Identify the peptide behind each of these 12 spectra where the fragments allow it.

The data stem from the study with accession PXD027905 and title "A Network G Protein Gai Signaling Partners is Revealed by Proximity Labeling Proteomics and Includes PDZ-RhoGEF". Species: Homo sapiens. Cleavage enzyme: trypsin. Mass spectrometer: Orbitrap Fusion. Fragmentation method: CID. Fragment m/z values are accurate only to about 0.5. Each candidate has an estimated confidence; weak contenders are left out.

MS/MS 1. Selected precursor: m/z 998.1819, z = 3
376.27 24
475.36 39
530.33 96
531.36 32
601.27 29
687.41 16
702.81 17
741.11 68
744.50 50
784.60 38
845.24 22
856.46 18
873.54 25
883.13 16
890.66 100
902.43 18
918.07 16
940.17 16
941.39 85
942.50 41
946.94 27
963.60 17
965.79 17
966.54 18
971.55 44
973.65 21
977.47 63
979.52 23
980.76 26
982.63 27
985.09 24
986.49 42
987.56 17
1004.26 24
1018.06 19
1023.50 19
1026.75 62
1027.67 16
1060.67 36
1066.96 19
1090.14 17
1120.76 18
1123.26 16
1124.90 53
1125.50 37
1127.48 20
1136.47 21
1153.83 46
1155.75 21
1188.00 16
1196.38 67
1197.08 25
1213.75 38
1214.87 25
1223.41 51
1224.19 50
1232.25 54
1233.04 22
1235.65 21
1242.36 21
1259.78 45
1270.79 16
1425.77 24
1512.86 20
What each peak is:
- y1, 376.27
- y2, 475.36
- y4, 687.41
- b11^2+, 741.11
- y5, 744.50
- b12^2+, 784.60
- y6-NH3, 856.46
- y6, 873.54
- b14^2+, 890.66
- b7, 941.39
- b7 M+1, 942.50
- b15^2+, 946.94
- y15^2+, 977.47
- y7, 986.49
- y7 M+1, 987.56
- b16^2+, 1004.26
- y16^2+, 1026.75
- b17^2+, 1060.67
- b18^2+, 1124.90
- b19^2+, 1153.83
- y9, 1213.75
- y9 M+1, 1214.87
- b21^2+, 1259.78
- y11, 1425.77
- y12, 1512.86
Sequences that fit: {"[TMT6plex]-VEAPSLDVH[Carbamidomethyl]MDSPDINIEGPDVK[TMT6plex]": "60%", "[TMT6plex]-VEAPSLDVHM[Carbamidomethyl]DSPDINIEGPDVK[TMT6plex]": "5%", "[TMT6plex]-VEAPSLDVHMD[Carbamidomethyl]SPDINIEGPDVK[TMT6plex]": "5%"}
The peaks do not settle the modification site.

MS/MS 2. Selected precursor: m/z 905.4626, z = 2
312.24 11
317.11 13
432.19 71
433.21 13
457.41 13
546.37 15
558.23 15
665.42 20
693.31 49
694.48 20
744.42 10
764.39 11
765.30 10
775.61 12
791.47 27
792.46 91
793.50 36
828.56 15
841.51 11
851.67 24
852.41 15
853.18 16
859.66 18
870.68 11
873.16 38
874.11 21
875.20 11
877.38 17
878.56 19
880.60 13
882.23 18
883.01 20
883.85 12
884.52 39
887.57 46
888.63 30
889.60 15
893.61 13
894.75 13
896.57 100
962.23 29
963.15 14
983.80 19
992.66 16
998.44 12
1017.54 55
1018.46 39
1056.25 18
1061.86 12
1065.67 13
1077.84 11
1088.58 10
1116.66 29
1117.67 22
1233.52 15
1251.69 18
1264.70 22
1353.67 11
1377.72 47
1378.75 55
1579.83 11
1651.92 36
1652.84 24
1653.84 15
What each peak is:
- y3-NH3, 312.24
- b1, 317.11
- b2, 432.19
- b2 M+1, 433.21
- y5, 457.41
- b3, 546.37
- y6, 558.23
- a4, 665.42
- b4, 693.31
- b4 M+1, 694.48
- y8, 744.42
- a5, 764.39
- b5, 792.46
- b5 M+1, 793.50
- b6-H2O, 887.57
- b6-H2O M+1, 888.63
- y10, 1017.54
- y10 M+1, 1018.46
- b7, 1065.67
- y11, 1116.66
- y11 M+1, 1117.67
- b9, 1251.69
- y13, 1377.72
Sequences that fit: {"[TMT6plex]-SDNFVIC[Carbamidomethyl]SVTGAGPR selected as M+1": "99%"}
Mods: a TMT 6/10/11-plex tag on the N-terminus and carbamidomethylation on C7
Elemental formula: C74[13C]4H126N21[15N]O25S
Calculated monoisotopic mass: 1807.9090 Da
Share of listed intensity explained: 45%
Residues whose order the peaks leave open: I6-C7, S8-V9, G11-R15

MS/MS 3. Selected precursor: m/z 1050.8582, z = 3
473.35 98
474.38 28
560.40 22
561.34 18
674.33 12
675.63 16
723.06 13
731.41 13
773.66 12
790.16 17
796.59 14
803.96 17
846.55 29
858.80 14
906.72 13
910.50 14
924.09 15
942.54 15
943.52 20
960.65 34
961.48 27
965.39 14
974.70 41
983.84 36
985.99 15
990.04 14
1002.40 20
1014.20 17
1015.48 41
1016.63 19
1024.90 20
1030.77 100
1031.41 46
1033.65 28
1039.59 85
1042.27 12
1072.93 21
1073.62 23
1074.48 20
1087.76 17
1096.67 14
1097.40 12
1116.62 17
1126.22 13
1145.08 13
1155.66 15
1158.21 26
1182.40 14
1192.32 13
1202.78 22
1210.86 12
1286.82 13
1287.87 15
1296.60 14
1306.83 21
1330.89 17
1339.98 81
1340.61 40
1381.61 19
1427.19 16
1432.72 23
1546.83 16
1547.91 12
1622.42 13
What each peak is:
- y2, 473.35
- y2 M+1, 474.38
- b3, 560.40
- y5, 674.33
- y6, 731.41
- b6, 910.50
- y9, 942.54
- y23^2+, 1015.48
- y10, 1039.59
- b25^2+, 1182.40
- b26^2+ or y12, 1210.86
- y29^2+, 1296.60
- b30^2+, 1339.98
Sequences that fit: {"[TMT6plex]-LC[Carbamidomethyl]GPRPGPGGGN[Deamidated]GGPAGGGHGNPPGGGGSGPK[TMT6plex]": "60%"}

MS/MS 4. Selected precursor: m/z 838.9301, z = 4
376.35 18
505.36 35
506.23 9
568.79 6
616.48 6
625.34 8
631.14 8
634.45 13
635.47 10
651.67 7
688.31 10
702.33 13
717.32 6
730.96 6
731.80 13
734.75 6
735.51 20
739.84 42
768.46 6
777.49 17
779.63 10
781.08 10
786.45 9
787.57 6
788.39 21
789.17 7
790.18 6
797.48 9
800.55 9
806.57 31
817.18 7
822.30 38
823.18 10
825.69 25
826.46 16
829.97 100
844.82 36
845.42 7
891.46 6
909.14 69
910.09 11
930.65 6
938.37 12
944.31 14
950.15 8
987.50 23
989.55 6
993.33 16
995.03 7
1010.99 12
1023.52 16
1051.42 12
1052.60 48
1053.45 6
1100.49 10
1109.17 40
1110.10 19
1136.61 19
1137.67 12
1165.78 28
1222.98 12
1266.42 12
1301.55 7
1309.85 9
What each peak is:
- y1, 376.35
- y2, 505.36
- y2 M+1, 506.23
- y8^2+, 568.79
- y9^2+, 625.34
- y3, 634.45
- b9^2+, 688.31
- y4-H2O, 717.32
- b10^2+, 731.80
- y4, 735.51
- b11^2+, 788.39
- y5, 822.30
- y5 M+1, 823.18
- b12^2+, 844.82
- y6-H2O, 891.46
- b13^2+, 909.14
- y16^2+, 989.55
- b15^2+, 995.03
- y7, 1023.52
- b16^2+, 1052.60
- b17^2+, 1109.17
- y8, 1136.61
- y8 M+1, 1137.67
- b18^2+, 1165.78
- b19^2+, 1222.98
- b20^2+, 1266.42
- b21^2+, 1309.85
Sequences that fit: {"[TMT6plex]-IRQEDENFNSLLQN[Deamidated]GDILNSSTEEK[TMT6plex]": "80%", "[TMT6plex]-IRQEDENFNSLLQ[Deamidated]NGDILNSSTEEK[TMT6plex]": "10%"}
The peaks do not settle the modification site.

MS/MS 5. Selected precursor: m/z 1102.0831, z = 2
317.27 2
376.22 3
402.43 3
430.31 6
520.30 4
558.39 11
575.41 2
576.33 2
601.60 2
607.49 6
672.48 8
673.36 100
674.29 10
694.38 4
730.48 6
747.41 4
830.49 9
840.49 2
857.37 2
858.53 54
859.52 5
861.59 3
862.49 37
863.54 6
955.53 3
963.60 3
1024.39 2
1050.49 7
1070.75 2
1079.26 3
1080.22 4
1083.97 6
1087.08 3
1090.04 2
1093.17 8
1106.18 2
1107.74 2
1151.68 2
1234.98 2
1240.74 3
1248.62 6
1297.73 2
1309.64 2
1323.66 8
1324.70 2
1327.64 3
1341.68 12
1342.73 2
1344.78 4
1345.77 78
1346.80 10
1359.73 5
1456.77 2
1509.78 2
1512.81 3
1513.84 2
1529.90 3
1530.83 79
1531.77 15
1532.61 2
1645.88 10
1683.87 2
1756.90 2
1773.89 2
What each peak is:
- b1, 317.27
- y1, 376.22
- a2, 402.43
- b2, 430.31
- y3, 520.30
- b3, 558.39
- y10^2+, 576.33
- y4, 607.49
- b4, 673.36
- b4 M+1, 674.29
- y5, 694.38
- b5, 730.48
- y6-H2O, 747.41
- a6, 830.49
- b6-H2O, 840.49
- b6, 858.53
- b6 M+1, 859.52
- y7, 862.49
- y7 M+1, 863.54
- b7, 955.53
- y8, 963.60
- y9, 1050.49
- p-H2O^2+, 1093.17
- y10, 1151.68
- b10, 1240.74
- y11, 1248.62
- b11-H2O, 1323.66
- y12-H2O, 1327.64
- b11, 1341.68
- b11 M+1, 1342.73
- y12, 1345.77
- y12 M+1, 1346.80
- y13-NH3, 1456.77
- b13, 1509.78
- y14-H2O, 1512.81
- y14, 1530.83
- y14 M+1, 1531.77
- y15, 1645.88
- b15, 1683.87
- y16-NH3, 1756.90
- y16, 1773.89
Sequences that fit: {"[TMT6plex]-SIQN[Deamidated]GQPPTSTPASSGSK[TMT6plex]": "70%", "[TMT6plex]-SIQNGQ[Deamidated]PPTSTPASSGSK[TMT6plex]": "5%"}
The peaks do not settle the modification site.

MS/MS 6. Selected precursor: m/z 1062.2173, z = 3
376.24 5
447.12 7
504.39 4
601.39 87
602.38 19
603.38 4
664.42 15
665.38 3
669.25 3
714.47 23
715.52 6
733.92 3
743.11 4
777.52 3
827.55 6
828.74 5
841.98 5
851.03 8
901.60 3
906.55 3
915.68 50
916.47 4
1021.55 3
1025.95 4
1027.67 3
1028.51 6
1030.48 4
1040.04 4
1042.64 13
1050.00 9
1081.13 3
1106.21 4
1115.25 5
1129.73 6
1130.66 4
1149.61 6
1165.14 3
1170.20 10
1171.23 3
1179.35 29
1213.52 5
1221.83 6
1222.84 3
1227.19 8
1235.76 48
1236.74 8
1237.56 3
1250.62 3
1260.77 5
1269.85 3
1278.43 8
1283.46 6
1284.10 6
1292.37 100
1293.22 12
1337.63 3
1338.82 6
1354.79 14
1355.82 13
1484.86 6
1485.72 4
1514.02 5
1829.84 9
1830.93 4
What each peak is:
- y1, 376.24
- y3, 504.39
- y4, 601.39
- y4 M+1, 602.38
- b3, 664.42
- b3 M+1, 665.38
- y5, 714.47
- y5 M+1, 715.52
- y6, 827.55
- b12^2+, 851.03
- b13-H2O^2+, 906.55
- b13^2+, 915.68
- b6, 1021.55
- y8, 1042.64
- b17^2+, 1115.25
- y9, 1129.73
- y9 M+1, 1130.66
- b7, 1149.61
- b18-H2O^2+, 1170.20
- b18^2+, 1179.35
- b19^2+, 1235.76
- b8, 1250.62
- y21^2+, 1260.77
- b20^2+, 1292.37
- b9, 1337.63
- y11, 1354.79
- y11 M+1, 1355.82
- b10, 1484.86
- b10 M+1, 1485.72
- b13, 1829.84
- b13 M+1, 1830.93
Sequences that fit: {"[TMT6plex]-YRDQQTQTSFSEEPQSSQLLPGAK[TMT6plex] selected as M+1": "99%"}
Mods: a TMT 6/10/11-plex tag on the N-terminus and a TMT 6/10/11-plex tag on K24
Elemental formula: C132[13C]8H221N35[15N]2O47
Calculated monoisotopic mass: 3182.6250 Da
Share of listed intensity explained: 76%
Residues whose order the peaks leave open: Y1-D3, Q4-T6, S11-E12, P14-Q15, G22-A23

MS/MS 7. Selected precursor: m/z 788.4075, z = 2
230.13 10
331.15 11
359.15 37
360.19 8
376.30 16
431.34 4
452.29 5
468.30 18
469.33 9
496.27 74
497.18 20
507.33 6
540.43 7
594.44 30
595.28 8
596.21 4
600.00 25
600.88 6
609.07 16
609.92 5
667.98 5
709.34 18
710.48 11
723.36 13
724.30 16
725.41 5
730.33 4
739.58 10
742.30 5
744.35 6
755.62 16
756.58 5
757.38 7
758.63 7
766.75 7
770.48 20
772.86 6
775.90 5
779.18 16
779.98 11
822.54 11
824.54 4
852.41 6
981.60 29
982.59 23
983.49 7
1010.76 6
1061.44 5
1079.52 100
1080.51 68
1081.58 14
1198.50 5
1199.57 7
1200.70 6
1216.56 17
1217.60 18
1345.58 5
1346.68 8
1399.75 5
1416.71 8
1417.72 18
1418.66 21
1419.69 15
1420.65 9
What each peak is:
- a1, 331.15
- b1, 359.15
- b1 M+1, 360.19
- y1, 376.30
- a2, 468.30
- b2, 496.27
- b2 M+1, 497.18
- y2, 507.33
- y7^2+, 540.43
- y3, 594.44
- y3 M+1, 595.28
- y8^2+, 609.07
- y4, 723.36
- p-H2O^2+, 779.18
- y5, 822.54
- b5, 852.41
- b6, 981.60
- y7-H2O, 1061.44
- y7, 1079.52
- y7 M+1, 1080.51
- y8-H2O, 1198.50
- y8, 1216.56
Sequences that fit: {"[TMT6plex]-EHPC[Carbamidomethyl]VESMK[TMT6plex] selected as M+1": "99%"}
Mods: a TMT 6/10/11-plex tag on the N-terminus, carbamidomethylation on C4 and a TMT 6/10/11-plex tag on K9
Elemental formula: C61[13C]8H113N15[15N]2O20S2
Calculated monoisotopic mass: 1573.7998 Da
Share of listed intensity explained: 56%
Residues whose order the peaks leave open: P3-C4

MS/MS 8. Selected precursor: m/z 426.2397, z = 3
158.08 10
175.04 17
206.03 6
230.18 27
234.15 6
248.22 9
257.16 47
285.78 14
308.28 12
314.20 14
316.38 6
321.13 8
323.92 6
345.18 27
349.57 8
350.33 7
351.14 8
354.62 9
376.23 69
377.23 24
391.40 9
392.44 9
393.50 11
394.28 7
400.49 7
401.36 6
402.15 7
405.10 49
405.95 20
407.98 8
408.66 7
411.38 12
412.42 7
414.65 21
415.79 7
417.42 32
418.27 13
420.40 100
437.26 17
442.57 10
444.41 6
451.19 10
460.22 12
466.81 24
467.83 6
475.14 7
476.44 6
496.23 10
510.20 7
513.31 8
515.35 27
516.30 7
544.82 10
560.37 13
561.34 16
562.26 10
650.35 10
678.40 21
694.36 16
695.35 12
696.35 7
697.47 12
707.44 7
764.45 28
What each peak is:
- y2^2+, 257.16
- y3^2+, 285.78
- y4^2+, 314.20
- b1, 345.18
- y1, 376.23
- y1 M+1, 377.23
- y6^2+, 393.50
- p-H2O^3+, 420.40
- b7^2+, 451.19
- y7^2+, 466.81
- b2-NH3, 475.14
- y2, 513.31
- b3-H2O, 561.34
- b4, 650.35
- b5, 707.44
- b6, 764.45
Sequences that fit: {"[TMT6plex]-N[Deamidated]FSAGGHK[TMT6plex]": "99%"}
Mods: a TMT 6/10/11-plex tag on the N-terminus, deamidation on N1 and a TMT 6/10/11-plex tag on K8
Elemental formula: C51[13C]8H91N13[15N]2O16
Calculated monoisotopic mass: 1275.6977 Da
Share of listed intensity explained: 42%
Residues whose order the peaks leave open: S3-A4

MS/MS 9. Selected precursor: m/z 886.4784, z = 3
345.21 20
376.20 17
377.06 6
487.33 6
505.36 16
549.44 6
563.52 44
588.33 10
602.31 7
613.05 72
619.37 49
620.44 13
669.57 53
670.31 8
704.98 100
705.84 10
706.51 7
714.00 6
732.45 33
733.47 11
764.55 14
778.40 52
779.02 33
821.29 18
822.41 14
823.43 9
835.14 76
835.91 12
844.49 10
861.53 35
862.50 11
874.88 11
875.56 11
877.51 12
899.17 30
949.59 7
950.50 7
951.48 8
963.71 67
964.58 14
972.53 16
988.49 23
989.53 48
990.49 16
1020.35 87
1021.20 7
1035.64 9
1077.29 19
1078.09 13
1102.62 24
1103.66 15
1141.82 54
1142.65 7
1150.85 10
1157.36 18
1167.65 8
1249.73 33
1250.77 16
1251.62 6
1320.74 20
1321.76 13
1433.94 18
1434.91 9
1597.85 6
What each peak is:
- b1, 345.21
- y1, 376.20
- y1 M+1, 377.06
- y2-H2O, 487.33
- y2, 505.36
- b9^2+, 563.52
- b4, 588.33
- y3-NH3, 602.31
- b10^2+, 613.05
- y3, 619.37
- y3 M+1, 620.44
- b11^2+, 669.57
- b12^2+, 704.98
- y4, 732.45
- y4 M+1, 733.47
- b13^2+, 778.40
- b14^2+, 835.14
- y5-NH3, 844.49
- y5, 861.53
- y5 M+1, 862.50
- b15^2+, 899.17
- b16^2+, 963.71
- y6-NH3, 972.53
- b8, 988.49
- y6, 989.53
- y6 M+1, 990.49
- b17^2+, 1020.35
- y16^2+, 1035.64
- b18^2+, 1077.29
- y7, 1102.62
- y7 M+1, 1103.66
- b19^2+, 1141.82
- y19^2+, 1157.36
- y8, 1249.73
- y8 M+1, 1250.77
- y9, 1320.74
- y9 M+1, 1321.76
- y10, 1433.94
- y10 M+1, 1434.91
Sequences that fit: {"[TMT6plex]-N[Deamidated]GADSEALHVLAFLQELNEK[TMT6plex]": "98%"}
Mods: a TMT 6/10/11-plex tag on the N-terminus, deamidation on N1 and a TMT 6/10/11-plex tag on K20
Elemental formula: C112[13C]8H191N27[15N]2O38
Calculated monoisotopic mass: 2656.4114 Da
Share of listed intensity explained: 82%
Residues whose order the peaks leave open: G2-D4, S5-L8

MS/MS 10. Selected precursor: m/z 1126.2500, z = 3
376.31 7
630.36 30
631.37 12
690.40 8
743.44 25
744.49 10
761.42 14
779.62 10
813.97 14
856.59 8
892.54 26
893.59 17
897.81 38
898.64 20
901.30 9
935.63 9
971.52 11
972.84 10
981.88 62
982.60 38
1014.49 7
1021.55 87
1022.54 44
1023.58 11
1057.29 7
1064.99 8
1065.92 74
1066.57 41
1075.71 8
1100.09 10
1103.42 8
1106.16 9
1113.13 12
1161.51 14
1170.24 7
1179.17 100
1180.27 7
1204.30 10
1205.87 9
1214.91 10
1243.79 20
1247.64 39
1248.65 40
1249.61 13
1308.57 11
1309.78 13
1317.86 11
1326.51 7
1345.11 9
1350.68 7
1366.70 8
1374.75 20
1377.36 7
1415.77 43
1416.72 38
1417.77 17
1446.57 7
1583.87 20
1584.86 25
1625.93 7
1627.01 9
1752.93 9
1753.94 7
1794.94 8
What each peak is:
- y6, 630.36
- y6 M+1, 631.37
- b4, 690.40
- y7, 743.44
- y7 M+1, 744.49
- b5, 761.42
- y8, 856.59
- b6, 892.54
- b6 M+1, 893.59
- y16^2+, 897.81
- y9, 971.52
- y18^2+, 981.88
- b7, 1021.55
- b7 M+1, 1022.54
- y20^2+, 1065.92
- b9, 1247.64
- y24^2+ or b22-H2O^2+, 1308.57
- b22^2+, 1317.86
- b11, 1415.77
- b11 M+1, 1416.72
- b13, 1583.87
- y14, 1625.93
Sequences that fit: {"[TMT6plex]-EFLAAMEPEPAPAPAPEEWLDILGN[Deamidated]GLLR": "85%"}
Mods: a TMT 6/10/11-plex tag on the N-terminus and deamidation on N25
Elemental formula: C152[13C]4H239N34[15N]O46S
Calculated monoisotopic mass: 3375.7264 Da
Share of listed intensity explained: 50%
Residues whose order the peaks leave open: E1-A4, P8-E9, P10-A11, P12-A13, P14-A15, P16-L20, G24-R29

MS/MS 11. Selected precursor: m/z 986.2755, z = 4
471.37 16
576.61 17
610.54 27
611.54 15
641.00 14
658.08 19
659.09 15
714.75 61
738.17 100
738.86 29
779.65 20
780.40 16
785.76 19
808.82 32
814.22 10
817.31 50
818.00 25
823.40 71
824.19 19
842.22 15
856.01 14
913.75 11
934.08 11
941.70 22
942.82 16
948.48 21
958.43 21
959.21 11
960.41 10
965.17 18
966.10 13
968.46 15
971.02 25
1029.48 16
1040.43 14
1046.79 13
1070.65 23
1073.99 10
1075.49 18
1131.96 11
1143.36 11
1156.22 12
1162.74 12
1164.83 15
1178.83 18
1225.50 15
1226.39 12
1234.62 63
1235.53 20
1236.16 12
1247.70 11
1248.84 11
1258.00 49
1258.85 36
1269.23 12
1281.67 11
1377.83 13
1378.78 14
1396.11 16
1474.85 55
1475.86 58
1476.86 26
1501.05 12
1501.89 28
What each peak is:
- y4, 471.37
- b9^2+, 576.61
- b4, 610.54
- y12^2+, 641.00
- b10^2+, 658.08
- b11^2+, 714.75
- y14^2+, 738.17
- b20^3+, 823.40
- y17^2+, 913.75
- b7, 941.70
- b7 M+1, 942.82
- y28^3+, 1046.79
- b20^2+, 1234.62
- y23^2+, 1258.00
- y13, 1377.83
- y13 M+1, 1378.78
- y25^2+, 1396.11
- y14, 1474.85
- y14 M+1, 1475.86
- y27^2+, 1501.05
Sequences that fit: {"[TMT6plex]-AVPIPPHPIYIPPSM[Oxidation]MEHTLPPPPSGLPFNAQPR selected as M+1": "35%", "[TMT6plex]-AVPIPPHPIYIPPSMM[Oxidation]EHTLPPPPSGLPFNAQPR selected as M+1": "35%", "[TMT6plex]-AVPIPPHPIYIPPSM[Oxidation]MEHTLPPPPSGLPFN[Deamidated]AQPR": "15%"}

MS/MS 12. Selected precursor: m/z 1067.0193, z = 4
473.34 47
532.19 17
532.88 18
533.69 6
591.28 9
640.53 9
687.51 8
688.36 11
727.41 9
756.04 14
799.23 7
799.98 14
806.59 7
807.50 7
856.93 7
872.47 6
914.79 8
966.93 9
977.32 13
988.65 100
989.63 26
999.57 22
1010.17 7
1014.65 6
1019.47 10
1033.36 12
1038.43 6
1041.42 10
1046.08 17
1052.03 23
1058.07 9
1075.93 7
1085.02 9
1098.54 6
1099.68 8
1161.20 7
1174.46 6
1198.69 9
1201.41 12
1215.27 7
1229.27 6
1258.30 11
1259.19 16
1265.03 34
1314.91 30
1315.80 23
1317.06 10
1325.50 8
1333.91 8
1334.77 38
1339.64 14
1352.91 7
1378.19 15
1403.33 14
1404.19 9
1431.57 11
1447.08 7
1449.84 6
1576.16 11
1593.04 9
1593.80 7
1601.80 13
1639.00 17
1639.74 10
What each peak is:
- y2, 473.34
- y7^2+, 532.19
- y9^2+, 640.53
- b5, 687.51
- y11^2+, 756.04
- y12^2+, 799.23
- b8, 988.65
- b8 M+1, 989.63
- y8-H2O, 1174.46
- b10, 1198.69
- y19^2+, 1215.27
- b24^2+, 1378.19
- y22^2+, 1403.33
- y23^2+, 1447.08
- y27^2+, 1639.00
Sequences that fit: {"[TMT6plex]-SSIGLSTIPLSSSEC[Carbamidomethyl]SSFELQQVSAC[Carbamidomethyl]SEPSM[Oxidation]QMPK[TMT6plex] selected as M+1": "35%", "[TMT6plex]-SSIGLSTIPLSSSEC[Carbamidomethyl]SSFELQQVSAC[Carbamidomethyl]SEPSMQM[Oxidation]PK[TMT6plex] selected as M+1": "35%", "[TMT6plex]-SSIGLSTIPLSSSEC[Carbamidomethyl]SSFELQQ[Deamidated]VSAC[Carbamidomethyl]SEPSM[Oxidation]QMPK[TMT6plex]": "10%", "[TMT6plex]-SSIGLSTIPLSSSEC[Carbamidomethyl]SSFELQ[Deamidated]QVSAC[Carbamidomethyl]SEPSM[Oxidation]QMPK[TMT6plex]": "10%"}